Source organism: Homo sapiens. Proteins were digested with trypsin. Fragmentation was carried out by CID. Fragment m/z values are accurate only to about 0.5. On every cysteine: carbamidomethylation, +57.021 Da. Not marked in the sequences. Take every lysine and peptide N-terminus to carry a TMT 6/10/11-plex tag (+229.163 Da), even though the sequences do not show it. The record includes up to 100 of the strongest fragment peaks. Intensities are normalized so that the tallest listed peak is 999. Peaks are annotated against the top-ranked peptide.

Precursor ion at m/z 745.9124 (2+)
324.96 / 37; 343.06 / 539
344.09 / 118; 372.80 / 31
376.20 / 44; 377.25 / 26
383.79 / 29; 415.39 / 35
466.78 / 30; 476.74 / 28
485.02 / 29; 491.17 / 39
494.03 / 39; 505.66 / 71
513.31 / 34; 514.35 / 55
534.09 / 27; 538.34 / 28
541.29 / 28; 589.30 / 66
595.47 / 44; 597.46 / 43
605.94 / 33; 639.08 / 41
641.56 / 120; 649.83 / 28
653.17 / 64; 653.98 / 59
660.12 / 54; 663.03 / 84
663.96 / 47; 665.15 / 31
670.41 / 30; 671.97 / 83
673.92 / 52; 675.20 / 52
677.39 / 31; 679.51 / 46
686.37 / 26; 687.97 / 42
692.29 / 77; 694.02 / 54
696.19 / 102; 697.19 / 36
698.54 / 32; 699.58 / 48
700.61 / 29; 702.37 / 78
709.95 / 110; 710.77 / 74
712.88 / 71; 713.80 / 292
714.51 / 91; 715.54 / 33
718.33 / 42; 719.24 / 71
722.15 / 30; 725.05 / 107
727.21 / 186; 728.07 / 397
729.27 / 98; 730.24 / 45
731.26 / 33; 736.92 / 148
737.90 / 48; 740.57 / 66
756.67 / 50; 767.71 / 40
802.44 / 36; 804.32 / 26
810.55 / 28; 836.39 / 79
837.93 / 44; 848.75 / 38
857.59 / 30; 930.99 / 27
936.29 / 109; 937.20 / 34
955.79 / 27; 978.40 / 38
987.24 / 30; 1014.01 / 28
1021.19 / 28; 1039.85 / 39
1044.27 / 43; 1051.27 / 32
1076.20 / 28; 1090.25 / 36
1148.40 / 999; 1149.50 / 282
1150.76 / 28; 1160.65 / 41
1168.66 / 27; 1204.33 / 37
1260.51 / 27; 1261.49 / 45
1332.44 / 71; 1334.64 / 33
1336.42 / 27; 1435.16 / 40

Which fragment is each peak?
1148.40 b9 | 343.06 y3 | 1149.50 b9 M+1 | 736.92 prec-H2O^2 | 936.29 b7 | 978.40 y9 | 937.20 b7 M+1

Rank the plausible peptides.
GPEQVPVPDPAR
Est. probability: 0.95
Other contenders: none

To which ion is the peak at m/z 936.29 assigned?
The signal at m/z 936.29 corresponds to b7, namely the first 7 residues (GPEQVPV), charge 1+.

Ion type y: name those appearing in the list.
y3 and y9.